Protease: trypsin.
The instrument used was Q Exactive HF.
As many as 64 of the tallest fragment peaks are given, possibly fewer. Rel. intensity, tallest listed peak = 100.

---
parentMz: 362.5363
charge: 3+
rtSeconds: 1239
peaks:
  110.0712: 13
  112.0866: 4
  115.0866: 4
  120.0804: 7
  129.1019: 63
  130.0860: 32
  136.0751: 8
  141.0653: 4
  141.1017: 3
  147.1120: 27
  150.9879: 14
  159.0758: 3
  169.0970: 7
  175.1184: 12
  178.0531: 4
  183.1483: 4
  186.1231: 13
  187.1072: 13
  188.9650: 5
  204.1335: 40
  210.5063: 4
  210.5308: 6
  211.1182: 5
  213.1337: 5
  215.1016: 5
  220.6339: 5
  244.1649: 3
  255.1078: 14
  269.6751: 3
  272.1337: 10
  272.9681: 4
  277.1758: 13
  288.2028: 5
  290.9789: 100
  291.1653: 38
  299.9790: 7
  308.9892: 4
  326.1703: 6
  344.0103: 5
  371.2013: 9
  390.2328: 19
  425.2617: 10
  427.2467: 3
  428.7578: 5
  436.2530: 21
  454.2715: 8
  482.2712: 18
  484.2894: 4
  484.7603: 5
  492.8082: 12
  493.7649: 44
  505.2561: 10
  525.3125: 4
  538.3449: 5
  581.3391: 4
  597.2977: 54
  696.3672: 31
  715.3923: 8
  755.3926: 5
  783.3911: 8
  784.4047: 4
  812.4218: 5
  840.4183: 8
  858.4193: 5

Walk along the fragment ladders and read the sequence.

The precursor sits at m/z 362.5363 with charge 3+, so the neutral mass is 1084.587 Da.

y ladder from the C-terminus, baseline water + proton = 19.018:
y1 147.1120: +128.0942 = K
y2 204.1335: +57.0215 = G
y3 291.1653: +87.0318 = S
y4 390.2328: +99.0675 = V
y5 505.2561: +115.0233 = D
y7 715.3923: +210.1362 = tentatively L/I + P, order unknown
Remaining mass between the last y ion and MH+: 370.20 = residues left unassigned

From a start of one proton (1.007), the b ions read from the N-terminal end:
b2 215.1016: +214.0943 = tentatively D + V, order unknown
b3 371.2013: +156.0997 = R
b5 581.3391: +210.1378 = tentatively L/I + P, order unknown
b6 696.3672: +115.0281 = D

The steps fix (214.0943 Da)R(210.1378 Da)DVSGK, where a mass stands for residues that they leave open.

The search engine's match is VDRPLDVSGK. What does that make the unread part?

The gap of 214.0943 is VD, calculated 214.095.
The gap of 210.1378 is PL, calculated 210.137.
The peptide's calculated mass is 1084.588 Da.

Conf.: near certain, 99%
Ions assigned:
* 112.0866 = imm R-NH3
* 129.1019 = y1-H2O
* 130.0860 = y1-NH3
* 147.1120 = y1
* 186.1231 = y2-H2O
* 187.1072 = a2
* 204.1335 = y2
* 215.1016 = b2
* 291.1653 = y3
* 326.1703 = int(PLD)
* 371.2013 = b3
* 390.2328 = y4
* 427.2467 = y8-H2O++
* 436.2530 = y8++
* 482.2712 = int(DRPL)
* 484.7603 = y9-H2O++
* 493.7649 = y9++
* 505.2561 = y5
* 581.3391 = b5
* 696.3672 = b6
* 715.3923 = y7